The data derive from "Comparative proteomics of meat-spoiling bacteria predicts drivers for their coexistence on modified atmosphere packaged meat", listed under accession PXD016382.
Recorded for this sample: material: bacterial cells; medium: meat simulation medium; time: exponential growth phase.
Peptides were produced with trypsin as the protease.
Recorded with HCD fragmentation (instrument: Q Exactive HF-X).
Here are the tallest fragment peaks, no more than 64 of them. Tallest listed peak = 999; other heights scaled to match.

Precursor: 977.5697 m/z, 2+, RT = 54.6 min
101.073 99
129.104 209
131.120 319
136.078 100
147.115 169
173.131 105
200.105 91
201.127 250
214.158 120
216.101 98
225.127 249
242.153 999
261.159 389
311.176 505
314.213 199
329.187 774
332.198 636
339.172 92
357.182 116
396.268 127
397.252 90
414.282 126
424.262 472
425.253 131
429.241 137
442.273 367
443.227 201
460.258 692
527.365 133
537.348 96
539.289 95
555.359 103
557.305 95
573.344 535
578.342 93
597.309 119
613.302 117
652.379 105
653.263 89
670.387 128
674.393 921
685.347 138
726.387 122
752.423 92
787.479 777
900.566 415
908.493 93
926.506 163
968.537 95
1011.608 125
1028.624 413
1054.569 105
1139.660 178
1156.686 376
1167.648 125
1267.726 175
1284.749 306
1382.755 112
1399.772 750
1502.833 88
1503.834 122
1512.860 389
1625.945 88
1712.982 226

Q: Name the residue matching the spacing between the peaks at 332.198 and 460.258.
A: The residue mass of glutamine (Q) is 128.059, which matches the gap of 128.060.

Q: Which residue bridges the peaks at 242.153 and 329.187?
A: They sit 87.034 apart, and that matches serine (S) (residue mass 87.032).

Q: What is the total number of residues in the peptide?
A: Residues: 17.

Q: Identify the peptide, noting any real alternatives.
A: LQSLLDQQQILTLQANK (confident, 99%)

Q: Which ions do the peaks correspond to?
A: 147.12 [y(1)]; 261.16 [y(2)]; 332.20 [y(3)]; 460.26 [y(4)]; 573.34 [y(5)]; 674.39 [y(6)]; 787.48 [y(7)]; 900.57 [y(8)]; 1028.62 [y(9)]; 1156.69 [y(10)]; 1284.75 [y(11)]; 1399.77 [y(12)]; 1512.86 [y(13)]; 1625.95 [y(14)]; 1712.98 [y(15)]; 242.15 [b(2)]; 329.19 [b(3)]; 442.27 [b(4)]; 555.36 [b(5)]; 670.39 [b(6)]; 926.51 [b(8)]; 1054.57 [b(9)]; 1167.65 [b(10)]; 129.10 [y(1)-H2O]; 443.23 [y(4)-NH3]; 1139.66 [y(10)-NH3]; 1267.73 [y(11)-NH3]; 1382.76 [y(12)-NH3]; 225.13 [b(2)-NH3]; 311.18 [b(3)-H2O]; 424.26 [b(4)-H2O]; 537.35 [b(5)-H2O]; 652.38 [b(6)-H2O]; 908.49 [b(8)-H2O]; 214.16 [a(2)]; 527.37 [a(5)]; 173.13 [internal-SL-CO]; 200.11 [internal-QA]; 201.13 [internal-SL]; 216.10 [internal-QS]; 314.21 [internal-SLL]; 357.18 [internal-LDQ]; 429.24 [internal-SLLD]; 101.07 [imm Q]